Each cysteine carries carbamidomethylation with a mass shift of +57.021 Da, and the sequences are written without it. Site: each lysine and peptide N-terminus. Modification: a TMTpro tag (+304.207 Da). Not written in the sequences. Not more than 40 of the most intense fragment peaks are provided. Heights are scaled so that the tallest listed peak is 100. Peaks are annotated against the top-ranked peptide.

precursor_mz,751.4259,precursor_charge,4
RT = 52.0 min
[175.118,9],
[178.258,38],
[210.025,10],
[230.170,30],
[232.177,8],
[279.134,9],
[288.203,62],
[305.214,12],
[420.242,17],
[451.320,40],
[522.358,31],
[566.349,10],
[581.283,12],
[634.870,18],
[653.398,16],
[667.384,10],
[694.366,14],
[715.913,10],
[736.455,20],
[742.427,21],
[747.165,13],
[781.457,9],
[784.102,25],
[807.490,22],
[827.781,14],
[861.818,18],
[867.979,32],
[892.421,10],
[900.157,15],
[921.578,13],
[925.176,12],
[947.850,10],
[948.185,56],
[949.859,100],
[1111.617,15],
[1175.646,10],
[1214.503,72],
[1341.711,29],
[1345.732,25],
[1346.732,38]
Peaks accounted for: 451.32 y1 +K, 522.36 y2 +A, 653.40 y3 +M, 781.46 y4 +Q, 867.98 y13^2+, 861.82 y18^3+, 420.24 b1 +D, 634.87 b6^2+, 1111.62 b15^2+, 1175.65 b16^2+ +Q, 784.10 b16^3+, 827.78 b17^3+ +M, 747.17 precursor-17^4+, 305.21 cleaved tag
Assignment: DTVTKDNGIRPSSLEQMAK (0.90)
Mods: only the fixed ones
Monoisotopic mass: 3001.6688 Da
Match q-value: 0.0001
Source protein: Trifunctional enzyme subunit beta, mitochondrial (Hadhb, Q99JY0)
Location: 274-292
Species: Mus musculus
Neutral mass: 3001.674 Da

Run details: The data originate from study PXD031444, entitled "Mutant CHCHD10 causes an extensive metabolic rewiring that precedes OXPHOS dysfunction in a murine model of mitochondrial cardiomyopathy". Sampled organism(s): Mus musculus. Experimental condition: material: heart. Protease used: trypsin. Fragmentation by HCD; spectra measured on Orbitrap Fusion Lumos.